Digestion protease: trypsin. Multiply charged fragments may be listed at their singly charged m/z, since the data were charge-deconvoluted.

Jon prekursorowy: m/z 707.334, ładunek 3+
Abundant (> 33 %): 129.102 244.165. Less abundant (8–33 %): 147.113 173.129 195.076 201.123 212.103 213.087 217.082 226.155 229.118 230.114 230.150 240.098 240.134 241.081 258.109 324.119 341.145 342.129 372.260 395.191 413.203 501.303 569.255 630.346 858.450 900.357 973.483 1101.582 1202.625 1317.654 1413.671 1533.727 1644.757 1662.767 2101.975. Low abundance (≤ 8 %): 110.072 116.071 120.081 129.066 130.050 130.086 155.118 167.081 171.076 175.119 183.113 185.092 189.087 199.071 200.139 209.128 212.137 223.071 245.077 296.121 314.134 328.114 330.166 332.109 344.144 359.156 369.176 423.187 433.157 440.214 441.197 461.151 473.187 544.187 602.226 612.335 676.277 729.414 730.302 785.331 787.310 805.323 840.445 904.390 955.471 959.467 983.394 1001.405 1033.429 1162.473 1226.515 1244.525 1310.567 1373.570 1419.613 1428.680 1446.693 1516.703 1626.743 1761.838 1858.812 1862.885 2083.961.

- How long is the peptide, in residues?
  It has 18 residues.

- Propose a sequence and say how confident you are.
  - QETVESEDTKDEVEEKPK (confidence 99%)

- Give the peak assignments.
  147.113 = y1 | 244.165 = y2 | 372.260 = y3 | 501.303 = y4 | 630.346 = y5 | 729.414 = y6 | 858.450 = y7 | 973.483 = y8 | 1101.582 = y9 | 1202.625 = y10 | 1317.654 = y11 | 1446.693 = y12 | 1533.727 = y13 | 1662.767 = y14 | 1761.838 = y15 | 1862.885 = y16 | 258.109 = b2 | 359.156 = b3 | 129.102 = y1-H2O | 130.086 = y1-NH3 | 226.155 = y2-H2O | 612.335 = y5-H2O | 840.445 = y7-H2O | 955.471 = y8-H2O | 1428.680 = y12-H2O | 1516.703 = y13-NH3 | 1644.757 = y14-H2O | 240.098 = b2-H2O | 241.081 = b2-NH3 | 341.145 = b3-H2O | 342.129 = b3-NH3 | 440.214 = b4-H2O | 441.197 = b4-NH3 | 569.255 = b5-H2O | 785.331 = b7-H2O | 900.357 = b8-H2O | 1001.405 = b9-H2O | 1244.525 = b11-H2O | 1373.570 = b12-H2O | 1858.812 = b16-H2O | 230.114 = a2 | 173.129 = internal-TV-CO | 183.113 = internal-TV-H2O | 189.087 = internal-ES-CO | 199.071 = internal-ES-H2O | 201.123 = internal-TV | 212.137 = internal-TK-H2O | 217.082 = internal-ES | 229.118 = internal-VE | 230.150 = internal-TK | 245.077 = internal-ED | 330.166 = internal-ETV | 332.109 = internal-SED | 344.144 = internal-DEV | 433.157 = internal-SEDT | 461.151 = internal-ESED | 473.187 = internal-DEVE

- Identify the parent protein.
  DNA-(apurinic or apyrimidinic site) endonuclease (SFRICE_013335, A0A2H1W153, Spodoptera frugiperda), residues 163 to 180 (other genes whose proteins hold it: 1).

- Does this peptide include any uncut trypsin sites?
  Missed cleavage count: 1; located after K10.